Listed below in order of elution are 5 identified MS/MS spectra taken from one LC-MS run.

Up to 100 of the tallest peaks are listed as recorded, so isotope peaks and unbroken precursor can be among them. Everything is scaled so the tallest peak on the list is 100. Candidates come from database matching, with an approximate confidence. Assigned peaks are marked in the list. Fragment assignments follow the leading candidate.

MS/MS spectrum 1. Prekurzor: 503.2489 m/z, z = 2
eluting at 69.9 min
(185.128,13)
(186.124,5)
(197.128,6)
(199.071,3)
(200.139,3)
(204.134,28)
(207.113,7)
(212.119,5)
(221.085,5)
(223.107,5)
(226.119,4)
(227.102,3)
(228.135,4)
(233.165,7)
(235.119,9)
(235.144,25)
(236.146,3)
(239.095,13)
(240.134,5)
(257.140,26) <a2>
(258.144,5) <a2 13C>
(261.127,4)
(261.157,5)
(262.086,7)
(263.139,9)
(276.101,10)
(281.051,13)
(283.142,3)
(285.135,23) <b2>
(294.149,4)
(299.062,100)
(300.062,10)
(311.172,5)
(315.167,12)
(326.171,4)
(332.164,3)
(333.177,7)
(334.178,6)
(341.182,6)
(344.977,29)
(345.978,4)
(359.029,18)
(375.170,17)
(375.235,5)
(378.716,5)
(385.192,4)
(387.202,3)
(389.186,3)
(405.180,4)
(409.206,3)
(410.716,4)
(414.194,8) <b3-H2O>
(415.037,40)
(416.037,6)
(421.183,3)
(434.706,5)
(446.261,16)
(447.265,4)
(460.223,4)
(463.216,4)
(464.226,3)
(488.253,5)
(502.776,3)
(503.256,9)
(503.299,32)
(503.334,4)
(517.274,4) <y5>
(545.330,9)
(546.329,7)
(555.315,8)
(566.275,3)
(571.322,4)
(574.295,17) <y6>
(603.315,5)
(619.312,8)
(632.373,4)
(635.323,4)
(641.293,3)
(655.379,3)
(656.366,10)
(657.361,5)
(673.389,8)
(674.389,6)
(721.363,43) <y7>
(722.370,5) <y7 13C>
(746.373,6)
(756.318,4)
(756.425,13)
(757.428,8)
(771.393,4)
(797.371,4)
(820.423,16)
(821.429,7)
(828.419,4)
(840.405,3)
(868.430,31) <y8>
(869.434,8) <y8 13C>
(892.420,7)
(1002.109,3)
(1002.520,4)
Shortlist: {"HFFGPASSR": "secure, 99%"}
Modified residues: none
Theoretical neutral mass: 1004.4828 Da
Probable second peptide in the scan: ALM[Oxidation]QVIEGK (2+, m/z 502.78): b2 at 185.128 | y2 at 204.134 | b3 at 332.164 | y3 at 333.177 | y4 at 446.261 | b4 at 460.223 | y5 at 545.330 | y6 at 673.389 | y7 at 820.423

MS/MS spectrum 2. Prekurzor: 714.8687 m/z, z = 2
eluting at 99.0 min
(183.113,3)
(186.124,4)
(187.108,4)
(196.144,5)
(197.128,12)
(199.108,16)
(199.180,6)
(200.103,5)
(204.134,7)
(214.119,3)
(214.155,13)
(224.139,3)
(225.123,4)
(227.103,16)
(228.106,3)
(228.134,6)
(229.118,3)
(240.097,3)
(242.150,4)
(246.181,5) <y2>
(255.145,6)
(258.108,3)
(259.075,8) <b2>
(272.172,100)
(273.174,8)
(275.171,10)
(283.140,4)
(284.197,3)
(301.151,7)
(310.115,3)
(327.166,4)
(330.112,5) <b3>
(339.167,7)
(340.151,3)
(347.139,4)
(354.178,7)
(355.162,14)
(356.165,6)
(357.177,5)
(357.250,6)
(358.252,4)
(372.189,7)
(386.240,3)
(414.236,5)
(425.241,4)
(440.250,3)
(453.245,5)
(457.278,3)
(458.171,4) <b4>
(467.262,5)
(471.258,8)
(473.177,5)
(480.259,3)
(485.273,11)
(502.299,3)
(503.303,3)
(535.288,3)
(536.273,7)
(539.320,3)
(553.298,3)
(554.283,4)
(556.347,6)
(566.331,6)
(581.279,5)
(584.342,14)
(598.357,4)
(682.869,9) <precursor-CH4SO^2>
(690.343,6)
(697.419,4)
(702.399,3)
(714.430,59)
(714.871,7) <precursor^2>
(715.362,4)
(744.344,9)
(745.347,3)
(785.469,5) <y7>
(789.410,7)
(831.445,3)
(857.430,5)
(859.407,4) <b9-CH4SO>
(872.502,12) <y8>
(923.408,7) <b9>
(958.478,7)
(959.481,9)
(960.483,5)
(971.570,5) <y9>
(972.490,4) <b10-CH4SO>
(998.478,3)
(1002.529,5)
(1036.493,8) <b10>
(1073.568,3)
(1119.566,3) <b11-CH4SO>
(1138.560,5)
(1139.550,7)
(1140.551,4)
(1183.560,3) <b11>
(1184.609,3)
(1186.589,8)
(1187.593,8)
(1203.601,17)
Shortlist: {"[Gln->pyro-Glu]-QM[Oxidation]AQVSHAALFVK": "probable, 90%"}
Modified residues: cyclisation to pyroglutamate on the N-terminus and oxidation on M2
Theoretical neutral mass: 1427.7231 Da
Probable second peptide in the scan: QIDLTIYGHDPR (2+, m/z 714.37): b2 at 242.150 | y2 at 272.172 | b3 at 357.177 | y5 at 581.279 | y6 at 744.344 | y7 at 857.430 | y8 at 958.478 | y10 at 1186.589

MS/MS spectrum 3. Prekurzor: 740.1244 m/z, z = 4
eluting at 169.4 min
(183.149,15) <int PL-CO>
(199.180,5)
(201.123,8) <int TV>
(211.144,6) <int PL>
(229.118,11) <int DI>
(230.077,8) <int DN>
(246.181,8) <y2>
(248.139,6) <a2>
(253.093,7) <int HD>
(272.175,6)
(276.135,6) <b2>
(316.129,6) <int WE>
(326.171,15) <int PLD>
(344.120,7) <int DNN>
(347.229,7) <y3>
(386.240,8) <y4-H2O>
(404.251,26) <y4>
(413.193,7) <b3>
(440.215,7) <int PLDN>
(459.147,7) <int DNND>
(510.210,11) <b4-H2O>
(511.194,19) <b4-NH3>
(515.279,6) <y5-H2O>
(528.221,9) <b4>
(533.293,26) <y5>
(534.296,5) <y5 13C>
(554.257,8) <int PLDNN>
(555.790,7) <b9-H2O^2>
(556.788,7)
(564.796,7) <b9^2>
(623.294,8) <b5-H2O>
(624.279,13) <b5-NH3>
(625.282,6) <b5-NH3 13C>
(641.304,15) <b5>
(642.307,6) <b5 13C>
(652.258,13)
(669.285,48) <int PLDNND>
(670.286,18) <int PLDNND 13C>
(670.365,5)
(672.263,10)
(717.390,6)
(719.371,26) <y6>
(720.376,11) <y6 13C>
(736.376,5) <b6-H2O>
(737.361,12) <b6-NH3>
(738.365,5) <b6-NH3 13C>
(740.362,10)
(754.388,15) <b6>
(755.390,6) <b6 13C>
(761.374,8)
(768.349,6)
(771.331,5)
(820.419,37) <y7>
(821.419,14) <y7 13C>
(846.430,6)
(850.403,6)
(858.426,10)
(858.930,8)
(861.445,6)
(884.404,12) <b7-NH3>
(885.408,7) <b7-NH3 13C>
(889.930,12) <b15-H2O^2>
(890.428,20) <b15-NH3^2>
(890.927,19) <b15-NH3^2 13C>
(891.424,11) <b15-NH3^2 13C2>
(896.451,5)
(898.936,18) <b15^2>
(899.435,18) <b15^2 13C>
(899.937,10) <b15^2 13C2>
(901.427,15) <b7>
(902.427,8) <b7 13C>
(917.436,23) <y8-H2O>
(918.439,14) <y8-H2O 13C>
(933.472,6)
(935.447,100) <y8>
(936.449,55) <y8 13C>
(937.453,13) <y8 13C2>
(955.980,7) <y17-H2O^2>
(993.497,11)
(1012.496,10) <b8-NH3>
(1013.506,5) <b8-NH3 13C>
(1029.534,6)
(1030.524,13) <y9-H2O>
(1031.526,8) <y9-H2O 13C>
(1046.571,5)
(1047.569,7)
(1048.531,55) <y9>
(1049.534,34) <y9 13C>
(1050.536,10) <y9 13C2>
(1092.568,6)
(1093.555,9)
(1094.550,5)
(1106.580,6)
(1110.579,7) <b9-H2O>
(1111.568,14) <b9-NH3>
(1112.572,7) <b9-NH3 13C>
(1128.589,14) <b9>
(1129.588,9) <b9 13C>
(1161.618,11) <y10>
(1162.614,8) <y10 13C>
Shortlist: {"QFHDILM[Oxidation]KVPLDNNDLIDTWEGTVK": "secure, 99%"}
Modified residues: oxidation on M7
Theoretical neutral mass: 2956.4641 Da

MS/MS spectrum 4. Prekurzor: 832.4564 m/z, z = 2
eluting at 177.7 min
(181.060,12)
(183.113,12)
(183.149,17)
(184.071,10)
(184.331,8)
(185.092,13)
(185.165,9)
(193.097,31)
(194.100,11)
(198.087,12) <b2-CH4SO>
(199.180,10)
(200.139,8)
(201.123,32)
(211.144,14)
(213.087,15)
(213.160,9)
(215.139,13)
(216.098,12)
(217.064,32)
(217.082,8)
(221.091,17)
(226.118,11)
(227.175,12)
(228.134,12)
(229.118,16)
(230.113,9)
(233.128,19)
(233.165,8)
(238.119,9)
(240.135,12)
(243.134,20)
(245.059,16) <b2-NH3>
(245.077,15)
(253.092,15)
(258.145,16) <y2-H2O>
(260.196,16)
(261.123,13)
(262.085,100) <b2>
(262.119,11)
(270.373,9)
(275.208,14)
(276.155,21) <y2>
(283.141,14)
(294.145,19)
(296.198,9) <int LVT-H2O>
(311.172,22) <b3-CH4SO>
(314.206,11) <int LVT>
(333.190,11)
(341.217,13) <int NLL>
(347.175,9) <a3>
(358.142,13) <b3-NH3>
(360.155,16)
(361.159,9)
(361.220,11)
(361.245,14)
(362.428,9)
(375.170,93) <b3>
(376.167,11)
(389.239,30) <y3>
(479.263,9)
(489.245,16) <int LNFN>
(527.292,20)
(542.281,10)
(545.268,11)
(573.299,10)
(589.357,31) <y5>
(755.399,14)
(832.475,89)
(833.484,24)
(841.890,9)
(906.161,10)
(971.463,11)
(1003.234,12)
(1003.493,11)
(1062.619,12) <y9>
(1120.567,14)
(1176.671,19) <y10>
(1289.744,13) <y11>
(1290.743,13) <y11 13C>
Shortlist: {"M[Oxidation]NLLNFNLVTVLEK": "secure, 99%"}
Modified residues: oxidation on M1
Theoretical neutral mass: 1662.9015 Da

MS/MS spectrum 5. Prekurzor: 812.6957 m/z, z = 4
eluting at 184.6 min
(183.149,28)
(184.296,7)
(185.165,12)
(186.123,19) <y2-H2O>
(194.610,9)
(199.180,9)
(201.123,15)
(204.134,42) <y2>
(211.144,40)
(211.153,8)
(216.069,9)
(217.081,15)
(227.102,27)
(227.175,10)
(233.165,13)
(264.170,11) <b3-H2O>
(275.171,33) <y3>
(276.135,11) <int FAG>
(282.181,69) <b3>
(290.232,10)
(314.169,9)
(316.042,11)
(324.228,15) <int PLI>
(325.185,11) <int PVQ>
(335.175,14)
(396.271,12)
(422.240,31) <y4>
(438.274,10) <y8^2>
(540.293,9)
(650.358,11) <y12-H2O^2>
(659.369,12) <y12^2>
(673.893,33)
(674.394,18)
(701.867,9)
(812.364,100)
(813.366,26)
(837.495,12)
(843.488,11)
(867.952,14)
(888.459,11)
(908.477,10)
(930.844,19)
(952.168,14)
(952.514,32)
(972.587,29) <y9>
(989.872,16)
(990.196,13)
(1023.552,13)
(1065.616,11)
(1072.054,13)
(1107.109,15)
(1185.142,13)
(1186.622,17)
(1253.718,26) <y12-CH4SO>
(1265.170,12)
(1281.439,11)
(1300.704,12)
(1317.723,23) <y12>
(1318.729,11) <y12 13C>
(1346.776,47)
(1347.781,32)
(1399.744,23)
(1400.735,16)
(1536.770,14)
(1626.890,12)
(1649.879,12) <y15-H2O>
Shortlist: {"APLIFQDLDRLNAIVNHPTM[Oxidation]PVQIIFAGK": "probable, 90%"}
Modified residues: oxidation on M20
Theoretical neutral mass: 3246.7587 Da

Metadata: Source species: Chlorobaculum tepidum TLS. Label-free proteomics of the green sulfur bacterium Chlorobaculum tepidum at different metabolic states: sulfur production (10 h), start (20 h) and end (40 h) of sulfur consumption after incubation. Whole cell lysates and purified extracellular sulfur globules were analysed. The sample: material: whole cell lysate; time: 40 hours post incubation. The peptides come from proteins digested with trypsin. Fragmentation was carried out by HCD.